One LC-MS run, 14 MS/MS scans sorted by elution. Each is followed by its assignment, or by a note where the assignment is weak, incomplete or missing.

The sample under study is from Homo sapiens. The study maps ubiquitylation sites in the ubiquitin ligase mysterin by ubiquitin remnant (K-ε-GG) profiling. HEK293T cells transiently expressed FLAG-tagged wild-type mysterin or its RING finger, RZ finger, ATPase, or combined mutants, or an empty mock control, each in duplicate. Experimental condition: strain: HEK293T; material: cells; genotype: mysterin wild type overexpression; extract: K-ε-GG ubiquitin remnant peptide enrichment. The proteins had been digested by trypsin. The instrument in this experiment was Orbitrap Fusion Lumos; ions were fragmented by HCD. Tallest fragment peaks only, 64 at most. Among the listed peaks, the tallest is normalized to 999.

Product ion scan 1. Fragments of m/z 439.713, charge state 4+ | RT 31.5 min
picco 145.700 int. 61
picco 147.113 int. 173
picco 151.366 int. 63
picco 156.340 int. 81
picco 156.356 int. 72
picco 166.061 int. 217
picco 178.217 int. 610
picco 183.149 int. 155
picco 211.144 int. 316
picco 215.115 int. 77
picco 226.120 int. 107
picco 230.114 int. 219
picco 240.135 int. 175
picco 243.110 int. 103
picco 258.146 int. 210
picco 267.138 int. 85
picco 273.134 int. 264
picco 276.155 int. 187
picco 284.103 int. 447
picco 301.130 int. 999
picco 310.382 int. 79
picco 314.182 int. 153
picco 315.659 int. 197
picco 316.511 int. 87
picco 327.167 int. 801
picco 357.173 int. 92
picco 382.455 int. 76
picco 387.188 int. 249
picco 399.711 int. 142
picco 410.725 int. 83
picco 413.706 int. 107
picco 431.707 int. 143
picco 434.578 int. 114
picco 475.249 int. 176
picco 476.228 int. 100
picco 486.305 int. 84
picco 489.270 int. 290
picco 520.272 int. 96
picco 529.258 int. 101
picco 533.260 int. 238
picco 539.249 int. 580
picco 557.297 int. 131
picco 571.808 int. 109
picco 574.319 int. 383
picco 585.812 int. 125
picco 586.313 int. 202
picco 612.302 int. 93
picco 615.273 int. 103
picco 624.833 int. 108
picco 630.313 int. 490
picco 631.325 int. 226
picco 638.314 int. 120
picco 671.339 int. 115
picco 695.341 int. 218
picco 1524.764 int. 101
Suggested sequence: YHPDKNK[GG]EPGAEEK
Probability correct: 50%
Close rivals: YHPDK[GG]NKEPGAEEK (confidence 35%)
The site of the modification is ambiguous.
Organism: Homo sapiens
Peak labels (first sequence):
b2: 301.13
y6: 630.31
a2: 273.13
y3-H2O: 387.19
y5: 533.26
y2-H2O: 258.15
y6++: 315.66
y2: 276.16
y1: 147.11
internal-PGA: 226.12
y4: 476.23
b9++: 612.30

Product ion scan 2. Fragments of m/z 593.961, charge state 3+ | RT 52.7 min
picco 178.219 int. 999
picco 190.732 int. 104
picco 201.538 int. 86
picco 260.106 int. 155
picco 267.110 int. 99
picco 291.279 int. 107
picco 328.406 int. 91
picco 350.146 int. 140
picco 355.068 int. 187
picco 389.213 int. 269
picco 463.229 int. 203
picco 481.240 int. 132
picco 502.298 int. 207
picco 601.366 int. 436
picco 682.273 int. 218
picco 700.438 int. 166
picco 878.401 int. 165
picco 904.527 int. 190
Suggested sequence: VC[Carbamidomethyl]GDSDK[GG]GFVVINQK
Probability correct: 90%
Molecular formula: C75H122N22O26S
Calculated monoisotopic mass: 1778.8621 Da
Organism: Homo sapiens
Peak labels:
y5: 601.37
y3: 389.21
y4: 502.30
y8: 904.53
y6: 700.44
b2: 260.11

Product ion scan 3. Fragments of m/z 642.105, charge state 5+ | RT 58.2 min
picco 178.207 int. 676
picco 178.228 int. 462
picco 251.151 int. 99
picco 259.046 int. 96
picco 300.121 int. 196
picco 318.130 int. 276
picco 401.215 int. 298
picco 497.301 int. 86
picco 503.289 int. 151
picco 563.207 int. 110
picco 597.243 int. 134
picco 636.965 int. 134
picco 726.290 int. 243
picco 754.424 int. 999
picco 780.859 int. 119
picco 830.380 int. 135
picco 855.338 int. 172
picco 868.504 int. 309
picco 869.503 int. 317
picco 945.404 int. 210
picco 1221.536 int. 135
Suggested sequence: IHEGC[Carbamidomethyl]EEPATHNALAK[GG]IYIDSNNNPER
Probability correct: 90%
Molecular formula: C134H208N42O48S
Calculated monoisotopic mass: 3205.4847 Da
Organism: Homo sapiens
Peak labels:
y3: 401.22
b6: 726.29
y8: 945.40
b7: 855.34
y7: 830.38
y10: 1221.54
b5: 597.24
b2: 251.15

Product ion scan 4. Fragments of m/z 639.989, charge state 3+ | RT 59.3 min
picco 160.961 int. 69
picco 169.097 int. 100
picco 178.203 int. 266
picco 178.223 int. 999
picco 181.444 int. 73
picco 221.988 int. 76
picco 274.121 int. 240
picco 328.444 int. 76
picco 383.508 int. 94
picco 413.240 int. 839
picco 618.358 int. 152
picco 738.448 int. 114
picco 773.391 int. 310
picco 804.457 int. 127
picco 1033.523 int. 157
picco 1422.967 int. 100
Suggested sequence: LC[Carbamidomethyl]VPAMNVNDSVTK[GG]QK
Probability correct: 85%
Molecular formula: C79H136N24O27S2
Calculated monoisotopic mass: 1916.9448 Da
Peak labels:
y13++: 773.39
b2: 274.12
y8: 1033.52
y4: 618.36
y6: 804.46

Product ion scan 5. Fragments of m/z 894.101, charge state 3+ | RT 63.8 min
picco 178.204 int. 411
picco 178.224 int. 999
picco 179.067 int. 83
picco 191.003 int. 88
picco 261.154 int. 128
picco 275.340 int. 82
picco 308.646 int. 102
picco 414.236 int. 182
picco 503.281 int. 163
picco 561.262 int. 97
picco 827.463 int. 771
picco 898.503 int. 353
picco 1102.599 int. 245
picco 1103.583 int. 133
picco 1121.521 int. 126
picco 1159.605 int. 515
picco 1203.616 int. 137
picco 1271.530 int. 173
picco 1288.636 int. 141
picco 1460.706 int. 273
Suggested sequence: EK[GG]YGKDATNVGDEGGFAPNILENK
Probability correct: 45%
Close rivals: EKYGK[GG]DATNVGDEGGFAPNILENK (confidence 45%)
The site of the modification is ambiguous.
Organism: Homo sapiens
Peak labels (first sequence):
y7: 827.46
y11: 1159.61
y8: 898.50
y14: 1460.71
y10: 1102.60
y7++: 414.24
y4: 503.28
y12: 1288.64
y2: 261.15
b9: 1121.52
b9++: 561.26

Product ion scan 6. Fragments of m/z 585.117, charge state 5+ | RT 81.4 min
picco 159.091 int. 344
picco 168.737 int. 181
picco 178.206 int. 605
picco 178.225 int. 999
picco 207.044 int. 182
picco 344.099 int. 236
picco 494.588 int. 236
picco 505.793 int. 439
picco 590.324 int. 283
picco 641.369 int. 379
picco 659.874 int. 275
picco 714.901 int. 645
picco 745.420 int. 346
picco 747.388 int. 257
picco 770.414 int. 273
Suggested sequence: C[Carbamidomethyl]QLK[GG]HTIALWQFLSAHKSEQLLR
Probability correct: 60%
Peak labels:
y12++: 714.90
y8++: 505.79
y11++: 641.37
y6: 745.42
imm W: 159.09
b9++: 590.32
y13-NH3++: 770.41
b11++: 747.39

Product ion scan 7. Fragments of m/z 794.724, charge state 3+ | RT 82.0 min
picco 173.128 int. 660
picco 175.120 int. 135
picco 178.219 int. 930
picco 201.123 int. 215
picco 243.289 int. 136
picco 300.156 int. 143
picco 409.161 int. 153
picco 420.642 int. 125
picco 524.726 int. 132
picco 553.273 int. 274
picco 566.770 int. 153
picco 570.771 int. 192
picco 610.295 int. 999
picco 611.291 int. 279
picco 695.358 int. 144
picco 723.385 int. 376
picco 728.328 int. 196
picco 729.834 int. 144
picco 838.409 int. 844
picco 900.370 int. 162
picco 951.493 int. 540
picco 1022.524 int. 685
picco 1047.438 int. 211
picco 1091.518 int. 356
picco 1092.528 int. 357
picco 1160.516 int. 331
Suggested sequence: SIPDGSEK[GG]GDFIALDLGGSSFR
Probability correct: 90%
Molecular formula: C103H160N28O37
Calculated monoisotopic mass: 2381.1499 Da
Organism: Homo sapiens
Peak labels:
y6: 610.30
y8: 838.41
y10: 1022.52
a2: 173.13
y9: 951.49
y7: 723.39
y20++: 1091.52
y5: 553.27
b2: 201.12
internal-ALD: 300.16
y1: 175.12

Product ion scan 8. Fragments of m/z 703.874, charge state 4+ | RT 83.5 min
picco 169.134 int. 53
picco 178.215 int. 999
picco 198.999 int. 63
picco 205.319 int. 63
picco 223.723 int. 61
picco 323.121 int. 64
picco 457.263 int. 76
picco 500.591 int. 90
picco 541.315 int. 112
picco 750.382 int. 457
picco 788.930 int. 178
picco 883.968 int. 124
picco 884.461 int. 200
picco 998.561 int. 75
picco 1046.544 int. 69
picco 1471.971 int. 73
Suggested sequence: VPFLEFK[GG]APGIPSGMETLKDTPAPR
Probability correct: 60%
Peak labels:
y14++: 750.38
y17++: 883.97
y5: 541.32
y14+++: 500.59
y9: 998.56
a2: 169.13

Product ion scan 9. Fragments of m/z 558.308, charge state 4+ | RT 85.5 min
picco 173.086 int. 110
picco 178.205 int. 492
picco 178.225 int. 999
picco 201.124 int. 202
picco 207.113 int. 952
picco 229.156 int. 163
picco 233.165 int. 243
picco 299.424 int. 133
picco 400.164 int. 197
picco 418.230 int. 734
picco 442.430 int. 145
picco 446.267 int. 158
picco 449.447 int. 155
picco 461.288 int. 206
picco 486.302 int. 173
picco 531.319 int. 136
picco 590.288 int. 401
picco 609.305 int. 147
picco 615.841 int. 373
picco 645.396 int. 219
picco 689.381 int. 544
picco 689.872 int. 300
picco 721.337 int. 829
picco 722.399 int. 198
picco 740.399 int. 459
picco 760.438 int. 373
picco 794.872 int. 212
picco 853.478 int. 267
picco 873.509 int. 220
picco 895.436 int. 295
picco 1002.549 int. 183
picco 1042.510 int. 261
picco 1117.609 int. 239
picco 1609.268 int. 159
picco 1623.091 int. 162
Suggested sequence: EK[GG]APSIIFIDELDAIGTKR
Probability correct: 90%
Molecular formula: C99H164N26O32
Calculated monoisotopic mass: 2229.2005 Da
Organism: Homo sapiens
Peak labels:
b7-H2O++: 418.23
y12++: 689.38
b6: 740.40
y11++: 615.84
y7: 760.44
b7: 853.48
y8: 873.51
y6: 645.40
y4: 461.29
y9: 1002.55
b5-H2O: 609.31

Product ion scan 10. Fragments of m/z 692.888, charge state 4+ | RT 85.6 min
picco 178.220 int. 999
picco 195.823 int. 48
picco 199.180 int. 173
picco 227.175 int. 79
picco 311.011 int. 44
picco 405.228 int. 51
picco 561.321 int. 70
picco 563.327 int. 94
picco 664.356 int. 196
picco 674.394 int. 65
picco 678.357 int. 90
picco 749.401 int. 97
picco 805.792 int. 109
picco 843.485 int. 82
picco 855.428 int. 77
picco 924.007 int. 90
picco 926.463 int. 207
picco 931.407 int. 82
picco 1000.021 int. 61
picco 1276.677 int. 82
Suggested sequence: DLKPQNLLIDDK[GG]GTIKLADFGLAR
Probability correct: 30%
Close rivals: DLKPQNLLIDDKGTIK[GG]LADFGLAR (confidence 25%)
The site of the modification is ambiguous.
Peak labels (first sequence):
y7: 749.40
y5: 563.33
y6: 678.36
y16++: 924.01
b7++: 405.23

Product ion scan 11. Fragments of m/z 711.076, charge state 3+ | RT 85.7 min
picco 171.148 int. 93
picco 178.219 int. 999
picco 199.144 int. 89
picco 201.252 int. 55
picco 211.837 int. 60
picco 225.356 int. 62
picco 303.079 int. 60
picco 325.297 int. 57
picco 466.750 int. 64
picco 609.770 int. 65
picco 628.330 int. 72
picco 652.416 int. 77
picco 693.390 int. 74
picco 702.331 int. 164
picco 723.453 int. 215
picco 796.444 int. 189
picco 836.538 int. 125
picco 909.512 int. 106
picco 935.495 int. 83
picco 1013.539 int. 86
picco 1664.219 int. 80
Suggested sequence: VVVK[GG]APDEETLIALLAHAK
Probability correct: 90%
Molecular formula: C96H163N25O29
Calculated monoisotopic mass: 2130.2049 Da
Organism: Homo sapiens
Peak labels:
y7: 723.45
y15++: 796.44
y8: 836.54
a2: 171.15
b2: 199.14
b8-NH3: 935.50
y6: 652.42

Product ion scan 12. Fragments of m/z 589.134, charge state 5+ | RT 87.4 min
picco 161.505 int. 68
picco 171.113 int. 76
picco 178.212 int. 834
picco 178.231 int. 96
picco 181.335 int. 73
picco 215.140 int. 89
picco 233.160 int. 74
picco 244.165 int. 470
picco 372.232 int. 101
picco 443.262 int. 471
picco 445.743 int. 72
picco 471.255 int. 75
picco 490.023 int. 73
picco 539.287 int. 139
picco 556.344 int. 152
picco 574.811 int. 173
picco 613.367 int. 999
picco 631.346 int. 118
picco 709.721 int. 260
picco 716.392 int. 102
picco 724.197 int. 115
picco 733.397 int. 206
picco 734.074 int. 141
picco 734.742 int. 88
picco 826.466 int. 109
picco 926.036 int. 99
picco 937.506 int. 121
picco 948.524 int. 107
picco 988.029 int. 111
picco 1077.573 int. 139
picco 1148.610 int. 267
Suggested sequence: EIK[GG]EVIELPVKHPELFEALGIAQPK
Probability correct: 60%
Peak labels:
y6: 613.37
y4: 443.26
y2: 244.17
b9-NH3: 1148.61
b9-NH3++: 574.81
y5: 556.34
b7-H2O: 937.51
b6: 826.47
a2: 215.14
internal-LG: 171.11
internal-K[GG]EV: 471.26

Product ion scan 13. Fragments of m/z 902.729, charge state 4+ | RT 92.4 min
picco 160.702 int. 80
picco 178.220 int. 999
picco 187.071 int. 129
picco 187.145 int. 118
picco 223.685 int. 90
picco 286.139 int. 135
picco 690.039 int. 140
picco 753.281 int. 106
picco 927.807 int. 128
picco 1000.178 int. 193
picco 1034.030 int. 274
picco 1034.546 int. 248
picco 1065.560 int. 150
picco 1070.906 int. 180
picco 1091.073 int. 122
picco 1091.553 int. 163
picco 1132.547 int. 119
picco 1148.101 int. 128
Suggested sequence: DAVLLVFANK[GG]QDLPNAM[Oxidation]NAAEITDKLGLHSLR
Probability correct: 50%
Close rivals: DAVLLVFANKQDLPNAM[Oxidation]NAAEITDK[GG]LGLHSLR (confidence 10%)
The site of the modification is ambiguous.
Peak labels (first sequence):
y19++: 1034.03
b3: 286.14
b2: 187.07
y21++: 1148.10

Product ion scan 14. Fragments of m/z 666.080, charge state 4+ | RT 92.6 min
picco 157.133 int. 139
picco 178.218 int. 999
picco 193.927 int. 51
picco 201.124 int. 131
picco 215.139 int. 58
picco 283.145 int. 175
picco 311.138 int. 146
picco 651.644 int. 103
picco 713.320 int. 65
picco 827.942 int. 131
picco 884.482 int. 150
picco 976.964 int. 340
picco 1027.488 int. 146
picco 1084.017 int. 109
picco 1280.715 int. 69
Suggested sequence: ALYFITPTSK[GG]SVDC[Carbamidomethyl]FLHDFASK
Probability correct: 50%
Close rivals: ALYFITPTSKSVDC[Carbamidomethyl]FLHDFASK[GG] (confidence 10%)
The site of the modification is ambiguous.
Peak labels (first sequence):
y16++: 976.96
y17++: 1027.49
a2: 157.13
y16+++: 651.64